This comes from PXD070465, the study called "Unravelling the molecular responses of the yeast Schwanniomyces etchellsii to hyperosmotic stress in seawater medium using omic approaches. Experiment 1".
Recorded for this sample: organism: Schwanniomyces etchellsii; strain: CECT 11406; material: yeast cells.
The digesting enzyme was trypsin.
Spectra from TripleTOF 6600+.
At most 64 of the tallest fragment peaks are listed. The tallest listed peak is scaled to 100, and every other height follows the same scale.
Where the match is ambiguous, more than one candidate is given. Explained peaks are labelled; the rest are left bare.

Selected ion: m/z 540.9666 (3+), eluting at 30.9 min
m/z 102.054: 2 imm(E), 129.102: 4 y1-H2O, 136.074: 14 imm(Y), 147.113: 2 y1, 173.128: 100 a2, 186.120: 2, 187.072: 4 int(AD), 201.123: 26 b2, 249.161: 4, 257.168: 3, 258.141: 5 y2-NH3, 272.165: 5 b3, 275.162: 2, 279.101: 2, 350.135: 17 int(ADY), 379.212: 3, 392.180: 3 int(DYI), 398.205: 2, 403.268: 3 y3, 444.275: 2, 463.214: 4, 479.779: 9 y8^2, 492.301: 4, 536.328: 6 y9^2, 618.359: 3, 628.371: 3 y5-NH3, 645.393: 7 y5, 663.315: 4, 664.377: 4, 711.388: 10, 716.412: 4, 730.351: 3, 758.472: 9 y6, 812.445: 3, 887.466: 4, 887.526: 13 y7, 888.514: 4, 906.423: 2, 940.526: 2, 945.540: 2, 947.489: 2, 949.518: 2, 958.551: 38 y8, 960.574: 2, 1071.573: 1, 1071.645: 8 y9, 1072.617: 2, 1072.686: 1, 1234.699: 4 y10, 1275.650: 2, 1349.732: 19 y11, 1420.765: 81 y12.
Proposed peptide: SLADYIAELELKQK [firm]
Elemental formula: C73H121N17O24
Precursor mass error: +0.6 ppm
Stretches of unproven order: S1-L2, E10-L11, K12-Q13